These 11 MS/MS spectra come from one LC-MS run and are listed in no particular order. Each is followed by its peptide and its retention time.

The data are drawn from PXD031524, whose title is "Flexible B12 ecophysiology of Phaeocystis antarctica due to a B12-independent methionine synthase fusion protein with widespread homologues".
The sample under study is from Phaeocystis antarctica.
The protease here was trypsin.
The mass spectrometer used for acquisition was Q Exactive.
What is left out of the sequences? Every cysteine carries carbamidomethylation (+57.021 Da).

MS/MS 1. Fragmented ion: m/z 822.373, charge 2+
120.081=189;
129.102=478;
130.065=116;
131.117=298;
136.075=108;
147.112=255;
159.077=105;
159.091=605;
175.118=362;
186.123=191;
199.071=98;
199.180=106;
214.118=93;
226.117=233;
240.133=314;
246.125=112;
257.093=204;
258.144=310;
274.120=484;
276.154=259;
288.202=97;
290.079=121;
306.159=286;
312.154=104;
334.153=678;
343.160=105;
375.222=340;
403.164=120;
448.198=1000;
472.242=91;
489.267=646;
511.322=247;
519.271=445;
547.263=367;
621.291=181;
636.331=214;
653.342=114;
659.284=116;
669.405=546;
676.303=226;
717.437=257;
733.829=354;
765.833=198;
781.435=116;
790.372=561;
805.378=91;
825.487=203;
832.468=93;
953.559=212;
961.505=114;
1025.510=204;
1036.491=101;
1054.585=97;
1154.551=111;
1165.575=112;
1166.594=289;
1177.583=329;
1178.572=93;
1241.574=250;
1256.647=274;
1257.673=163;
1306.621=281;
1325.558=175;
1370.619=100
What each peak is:
imm F 120.081
y1 175.118
a2 246.125
b2 274.120
y2 288.202
b3 403.164
y10^2 621.291
y5 653.342
y6-64 717.437
y12-64^2 733.829
y12^2 765.833
y6 781.435
prec-64^2 790.372
y7-64 832.468
y8-64 961.505
y8 1025.510
y9 1154.551
y10-64 1177.583
y10 1241.574
y11-64 1306.621
y11 1370.619
Candidate: LCESEEDKAFM[Oxidation]LR - secure
RT: 43.2 min

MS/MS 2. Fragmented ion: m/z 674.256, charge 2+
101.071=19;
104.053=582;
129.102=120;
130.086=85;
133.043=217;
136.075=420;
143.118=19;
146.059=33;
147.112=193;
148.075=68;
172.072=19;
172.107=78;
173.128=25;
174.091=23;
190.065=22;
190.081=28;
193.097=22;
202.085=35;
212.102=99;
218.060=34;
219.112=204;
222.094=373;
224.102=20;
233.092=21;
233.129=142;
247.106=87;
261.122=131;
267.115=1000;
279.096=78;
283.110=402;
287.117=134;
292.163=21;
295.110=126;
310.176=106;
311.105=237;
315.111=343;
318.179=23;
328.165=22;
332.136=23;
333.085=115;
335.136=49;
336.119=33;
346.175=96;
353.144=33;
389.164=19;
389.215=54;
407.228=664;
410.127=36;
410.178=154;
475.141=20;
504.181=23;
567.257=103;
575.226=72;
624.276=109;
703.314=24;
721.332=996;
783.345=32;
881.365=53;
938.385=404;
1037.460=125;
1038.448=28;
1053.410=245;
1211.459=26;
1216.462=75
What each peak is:
imm M 104.053
y1-18 129.102
y1-17 130.086
imm C(cam) 133.043
imm Y 136.075
y1 147.112
internal GC-28 190.065
internal GC 218.060
internal PY-28 233.129
internal PY 261.122
a2 267.115
internal YD 279.096
y2-18 292.163
b2 295.110
y2 310.176
internal GCP 315.111
internal DGC 333.085
internal YDG 336.119
y3-18 389.215
y3 407.228
internal CPGC 475.141
y4 567.257
internal PGCPY 575.226
y5 624.276
y6 721.332
y7 881.365
y8 938.385
y9 1053.410
y10 1216.462
Candidate: MYDGCPGCPYK - probable
RT: 28.9 min

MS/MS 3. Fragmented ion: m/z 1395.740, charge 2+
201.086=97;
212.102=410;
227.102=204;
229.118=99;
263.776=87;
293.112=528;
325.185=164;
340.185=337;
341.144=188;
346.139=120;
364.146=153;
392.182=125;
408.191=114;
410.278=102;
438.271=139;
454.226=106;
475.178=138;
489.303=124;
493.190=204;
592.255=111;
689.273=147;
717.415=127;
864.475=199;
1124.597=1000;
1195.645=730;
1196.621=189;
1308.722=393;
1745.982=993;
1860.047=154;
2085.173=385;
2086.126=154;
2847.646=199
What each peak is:
b2 201.086
internal NP 212.102
internal PE 227.102
internal EV 229.118
internal YE 293.112
internal LPN 325.185
internal PEL 340.185
internal NPE 341.144
b3-18 346.139
b3 364.146
internal YEV 392.182
internal PYF 408.191
internal LPNL 438.271
internal NPEL 454.226
b4-18 475.178
y4 489.303
b4 493.190
b5 592.255
b6-17 689.273
y6 717.415
y7 864.475
y9 1124.597
y10 1195.645
y11 1308.722
y15 1745.982
y18 2085.173
Candidate: EAYEVNPELPNLLLAPYFVETIQK - probable
RT: 111.7 min

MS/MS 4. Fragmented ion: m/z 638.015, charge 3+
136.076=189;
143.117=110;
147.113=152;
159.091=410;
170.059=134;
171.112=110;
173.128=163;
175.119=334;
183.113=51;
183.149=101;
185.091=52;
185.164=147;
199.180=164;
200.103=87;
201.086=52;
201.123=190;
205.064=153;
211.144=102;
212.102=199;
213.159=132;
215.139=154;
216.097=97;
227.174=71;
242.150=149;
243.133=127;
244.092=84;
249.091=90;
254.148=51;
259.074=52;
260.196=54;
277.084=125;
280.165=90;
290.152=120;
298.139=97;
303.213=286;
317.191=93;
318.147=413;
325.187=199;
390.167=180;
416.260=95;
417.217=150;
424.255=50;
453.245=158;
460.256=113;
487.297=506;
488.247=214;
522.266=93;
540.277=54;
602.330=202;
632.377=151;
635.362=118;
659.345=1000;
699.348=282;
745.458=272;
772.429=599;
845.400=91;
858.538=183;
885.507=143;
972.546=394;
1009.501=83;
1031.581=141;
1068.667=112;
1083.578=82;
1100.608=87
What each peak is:
internal GL-28 143.117
internal GL 171.112
internal SL-28 173.128
y1 175.119
internal SL-18 183.113
internal LV-28 185.164
internal LI-28 199.180
internal SL 201.123
b2 205.064
internal PN 212.102
internal LV 213.159
internal QS 216.097
internal LI 227.174
internal LQ 242.150
internal GDA 244.092
b3-64 254.148
a3 290.152
y3 317.191
b3 318.147
internal PNL 325.187
y4 416.260
b4 417.217
b5-64 424.255
internal PNLQ 453.245
y5 487.297
internal PNLQS 540.277
y6 602.330
y7 659.345
b7 699.348
y8 772.429
y9 885.507
y10 972.546
y11-17 1083.578
y11 1100.608
Candidate: M[Oxidation]GLVAPNLQSLIGDAVAAR - secure
Probable co-eluting peptide: M[Oxidation]EIVLENPLILITDKR, charge 3, m/z 638.36; its peaks: b2 277.084, y2 303.213, b3 390.167, y6 745.458, b7 845.400, y7 858.538
RT: 104.2 min

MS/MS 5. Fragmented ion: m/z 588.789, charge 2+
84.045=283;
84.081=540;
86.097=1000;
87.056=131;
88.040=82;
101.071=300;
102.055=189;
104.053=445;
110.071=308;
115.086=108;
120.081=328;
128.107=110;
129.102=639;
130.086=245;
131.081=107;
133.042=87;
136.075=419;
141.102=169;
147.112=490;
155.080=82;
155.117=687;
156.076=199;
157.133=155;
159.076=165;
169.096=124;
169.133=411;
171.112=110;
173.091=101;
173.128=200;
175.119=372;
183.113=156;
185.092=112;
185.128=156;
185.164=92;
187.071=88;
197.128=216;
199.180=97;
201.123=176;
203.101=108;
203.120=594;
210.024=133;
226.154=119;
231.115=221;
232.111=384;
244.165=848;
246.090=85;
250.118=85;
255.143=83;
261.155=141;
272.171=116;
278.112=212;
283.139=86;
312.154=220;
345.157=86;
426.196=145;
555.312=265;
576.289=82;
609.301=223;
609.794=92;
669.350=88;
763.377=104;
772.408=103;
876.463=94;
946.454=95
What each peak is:
imm K-17 84.081
imm N 87.056
imm D 88.040
imm M 104.053
y1-18 129.102
y1-17 130.086
imm Y 136.075
y1 147.112
a2 203.120
y2-18 226.154
b2 231.115
y2 244.165
internal PVD 312.154
b3 345.157
internal NPVD 426.196
y5 555.312
y6 669.350
y8 946.454
Candidate: VMNYNPVDPK - secure
RT: 33.9 min

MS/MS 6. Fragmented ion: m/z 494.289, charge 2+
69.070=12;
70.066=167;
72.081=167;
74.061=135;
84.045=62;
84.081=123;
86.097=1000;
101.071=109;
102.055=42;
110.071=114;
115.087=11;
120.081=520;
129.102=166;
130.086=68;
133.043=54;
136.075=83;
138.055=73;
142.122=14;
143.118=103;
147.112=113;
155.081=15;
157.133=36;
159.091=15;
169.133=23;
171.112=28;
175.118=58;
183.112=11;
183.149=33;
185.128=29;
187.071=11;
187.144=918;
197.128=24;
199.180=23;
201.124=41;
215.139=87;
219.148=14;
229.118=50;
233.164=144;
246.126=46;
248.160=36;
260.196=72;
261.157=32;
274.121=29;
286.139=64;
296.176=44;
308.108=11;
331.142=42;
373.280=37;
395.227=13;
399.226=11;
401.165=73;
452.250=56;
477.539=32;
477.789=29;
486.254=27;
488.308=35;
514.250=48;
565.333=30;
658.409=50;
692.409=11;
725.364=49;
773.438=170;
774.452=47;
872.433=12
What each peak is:
a1 74.061
imm K-17 84.081
imm L/I 86.097
y1-18 129.102
y1-17 130.086
internal GI-28 143.118
y1 147.112
internal GI 171.112
a2 187.144
b2-18 197.128
internal LD-28 201.124
b2 215.139
internal LD 229.118
y2 260.196
internal LDG 286.139
y3 373.280
internal LDGI 399.226
internal DGID 401.165
y4 488.308
y6 658.409
y7 773.438
Candidate: TLDGIDLLK - secure
RT: 69.6 min

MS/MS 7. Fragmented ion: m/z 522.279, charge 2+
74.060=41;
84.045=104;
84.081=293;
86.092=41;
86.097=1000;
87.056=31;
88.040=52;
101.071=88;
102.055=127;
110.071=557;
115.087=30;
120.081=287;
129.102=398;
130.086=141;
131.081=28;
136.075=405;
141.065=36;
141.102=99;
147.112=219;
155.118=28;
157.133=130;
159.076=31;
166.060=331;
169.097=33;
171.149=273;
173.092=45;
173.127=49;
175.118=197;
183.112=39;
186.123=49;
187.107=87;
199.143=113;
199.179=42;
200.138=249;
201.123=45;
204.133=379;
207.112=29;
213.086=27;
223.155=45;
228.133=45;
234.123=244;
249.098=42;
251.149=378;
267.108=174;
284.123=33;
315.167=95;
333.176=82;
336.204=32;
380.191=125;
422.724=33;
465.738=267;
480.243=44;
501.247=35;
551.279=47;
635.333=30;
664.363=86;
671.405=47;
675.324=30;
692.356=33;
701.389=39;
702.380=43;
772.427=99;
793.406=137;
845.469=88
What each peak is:
imm E-18 84.045
imm K-17 84.081
imm L/I 86.097
imm E 102.055
imm H 110.071
imm F 120.081
y1-18 129.102
y1-17 130.086
y1 147.112
y2-18 186.123
y2-17 187.107
y2 204.133
a2 223.155
internal HE-18 249.098
b2 251.149
internal HE 267.108
y3-18 315.167
y3 333.176
b3 380.191
y8^2 465.738
y4 480.243
y5 551.279
y6 664.363
y7 793.406
Candidate: IHEIAFEGK - secure
RT: 31.3 min

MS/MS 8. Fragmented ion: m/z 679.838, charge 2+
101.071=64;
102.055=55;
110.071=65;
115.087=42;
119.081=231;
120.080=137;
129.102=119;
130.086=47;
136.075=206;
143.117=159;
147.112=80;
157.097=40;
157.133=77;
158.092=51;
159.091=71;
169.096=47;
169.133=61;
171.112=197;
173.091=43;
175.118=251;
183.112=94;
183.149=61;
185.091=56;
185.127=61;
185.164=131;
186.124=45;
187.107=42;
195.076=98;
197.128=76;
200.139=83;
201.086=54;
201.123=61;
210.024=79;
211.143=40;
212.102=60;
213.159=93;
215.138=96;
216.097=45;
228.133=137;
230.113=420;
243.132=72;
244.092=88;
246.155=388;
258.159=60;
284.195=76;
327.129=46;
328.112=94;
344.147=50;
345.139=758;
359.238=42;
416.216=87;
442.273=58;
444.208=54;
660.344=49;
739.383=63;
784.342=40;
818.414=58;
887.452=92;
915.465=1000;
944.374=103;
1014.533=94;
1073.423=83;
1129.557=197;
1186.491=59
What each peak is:
imm Q 101.071
internal PS-28 157.097
y1-17 158.092
imm W 159.091
internal VP-28 169.133
y1 175.118
internal PS 185.091
internal VP 197.128
b2-18 212.102
internal QD-28 216.097
b2 230.113
internal QD 244.092
y2 246.155
b3-18 327.129
b3-17 328.112
b3 345.139
a4 416.216
b4 444.208
y5 660.344
y7 818.414
y8 915.465
y9 1014.533
y10 1129.557
Candidate: TQDVPSAWLDAR - secure
RT: 61.3 min

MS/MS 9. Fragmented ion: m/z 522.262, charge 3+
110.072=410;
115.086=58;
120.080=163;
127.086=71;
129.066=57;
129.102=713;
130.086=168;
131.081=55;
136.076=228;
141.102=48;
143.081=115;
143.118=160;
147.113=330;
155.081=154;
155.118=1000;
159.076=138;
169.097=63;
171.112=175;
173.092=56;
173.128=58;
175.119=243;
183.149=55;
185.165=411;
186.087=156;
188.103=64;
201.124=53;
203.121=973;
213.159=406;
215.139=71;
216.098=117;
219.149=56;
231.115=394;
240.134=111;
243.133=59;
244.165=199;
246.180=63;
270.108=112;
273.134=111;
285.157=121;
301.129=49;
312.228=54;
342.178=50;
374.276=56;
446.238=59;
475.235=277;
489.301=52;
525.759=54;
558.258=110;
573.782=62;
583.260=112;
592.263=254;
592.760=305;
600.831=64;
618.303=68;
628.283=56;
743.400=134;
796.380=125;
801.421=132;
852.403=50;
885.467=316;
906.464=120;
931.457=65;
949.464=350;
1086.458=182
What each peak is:
y1-18 129.102
y1-17 130.086
y1 147.113
a2 203.121
b2 231.115
y2 246.180
internal VAN 285.157
y3 374.276
y8^2 475.235
y4 489.301
y9^2 525.759
y10-18^2 573.782
y11^2 618.303
y7 852.403
y8-64 885.467
y8-18 931.457
y8 949.464
Candidate: VMVANTPM[Oxidation]DTDKVK - secure
RT: 25.1 min

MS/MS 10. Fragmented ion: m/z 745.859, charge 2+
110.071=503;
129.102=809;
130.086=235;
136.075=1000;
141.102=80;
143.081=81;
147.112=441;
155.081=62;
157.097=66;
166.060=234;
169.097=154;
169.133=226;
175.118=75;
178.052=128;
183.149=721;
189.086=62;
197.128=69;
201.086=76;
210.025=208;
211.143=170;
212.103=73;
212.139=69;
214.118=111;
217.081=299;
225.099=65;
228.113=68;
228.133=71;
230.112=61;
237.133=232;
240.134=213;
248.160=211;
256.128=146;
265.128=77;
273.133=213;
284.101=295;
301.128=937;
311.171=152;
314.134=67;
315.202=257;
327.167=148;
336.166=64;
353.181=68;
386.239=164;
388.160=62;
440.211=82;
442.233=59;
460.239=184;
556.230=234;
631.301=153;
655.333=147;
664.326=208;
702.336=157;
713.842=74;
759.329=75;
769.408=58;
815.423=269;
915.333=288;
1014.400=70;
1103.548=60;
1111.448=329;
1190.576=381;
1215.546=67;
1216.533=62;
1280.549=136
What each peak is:
imm H 110.071
y1-18 129.102
y1-17 130.086
imm Y 136.075
y1 147.112
y2 248.160
a2 273.133
b2 301.128
b3 388.160
y11^2 664.326
b6 759.329
y9 1103.548
y10 1190.576
Candidate: YHSEEIQNEITK - secure
RT: 30.6 min

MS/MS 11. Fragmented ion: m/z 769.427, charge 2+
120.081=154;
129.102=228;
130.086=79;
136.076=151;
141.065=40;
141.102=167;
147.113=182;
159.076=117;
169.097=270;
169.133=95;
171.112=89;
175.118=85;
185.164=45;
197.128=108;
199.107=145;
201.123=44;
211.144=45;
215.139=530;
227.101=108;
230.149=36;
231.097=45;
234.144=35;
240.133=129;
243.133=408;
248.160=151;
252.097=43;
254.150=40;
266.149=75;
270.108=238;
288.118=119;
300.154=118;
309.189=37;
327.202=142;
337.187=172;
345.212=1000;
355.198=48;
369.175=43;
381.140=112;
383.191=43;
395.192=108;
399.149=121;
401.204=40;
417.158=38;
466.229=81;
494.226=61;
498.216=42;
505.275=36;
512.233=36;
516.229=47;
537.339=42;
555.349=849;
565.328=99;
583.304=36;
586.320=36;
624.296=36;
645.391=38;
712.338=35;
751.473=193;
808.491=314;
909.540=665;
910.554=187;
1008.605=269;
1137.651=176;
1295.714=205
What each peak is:
y1-18 129.102
y1-17 130.086
internal GT-18 141.065
y1 147.113
internal GT 159.076
internal PV-28 169.133
internal PT-28 171.112
internal PV 197.128
internal PT 199.107
internal VT 201.123
internal PL 211.144
a2 215.139
y2-18 230.149
internal TE 231.097
b2 243.133
y2 248.160
internal GPV 254.150
internal EGT-18 270.108
internal EGT 288.118
b3 300.154
y3-18 327.202
y3 345.212
internal VTGP 355.198
b4-18 383.191
b4 401.204
internal EGTE 417.158
b5-18 512.233
y5-18 537.339
y5 555.349
y7 751.473
y8 808.491
y9 909.540
y10 1008.605
y11 1137.651
y13 1295.714
Candidate: LEGTEVTGPVPLPTK - secure
RT: 54.0 min